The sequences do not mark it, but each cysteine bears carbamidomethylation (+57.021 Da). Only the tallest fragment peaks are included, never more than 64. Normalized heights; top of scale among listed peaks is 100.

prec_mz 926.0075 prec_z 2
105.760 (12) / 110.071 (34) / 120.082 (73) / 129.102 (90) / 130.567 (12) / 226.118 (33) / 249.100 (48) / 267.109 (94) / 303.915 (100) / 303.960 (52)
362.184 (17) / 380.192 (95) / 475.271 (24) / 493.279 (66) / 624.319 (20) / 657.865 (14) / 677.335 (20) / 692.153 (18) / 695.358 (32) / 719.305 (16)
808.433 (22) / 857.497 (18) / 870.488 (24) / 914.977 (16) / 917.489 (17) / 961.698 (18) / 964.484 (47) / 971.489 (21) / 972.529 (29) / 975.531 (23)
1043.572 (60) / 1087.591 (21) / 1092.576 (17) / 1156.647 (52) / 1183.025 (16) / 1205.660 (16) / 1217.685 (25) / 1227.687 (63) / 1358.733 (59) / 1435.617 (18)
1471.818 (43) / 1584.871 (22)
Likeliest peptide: EHLLMALADLDELLVR
Certainty: 99%
Other contenders: -
Theoretical neutral mass: 1849.9972 Da
Precursor error: +1.8 ppm
Explained intensity: 54%
Bond coverage: 8 of 15
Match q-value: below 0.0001
Neutral mass: 1850.000 Da
Peak labels: b3 380.192, b2 267.109, b4 493.279, y11 1227.687, y9 1043.572, y12 1358.733, y10 1156.647, b2-H2O 249.100, y13 1471.818, immonium H 110.071, b6 695.358, y8 972.529, b4-H2O 475.271, b7 808.433, b5 624.319, b6-H2O 677.335, y7 857.497, b3-H2O 362.184, prec-NH3(2+) 917.489

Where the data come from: The sample comes from Mus musculus. Sample details: genotype: wild type; health: healthy. Enzymatic digestion was performed using trypsin. Acquisition: HCD on Q Exactive HF-X.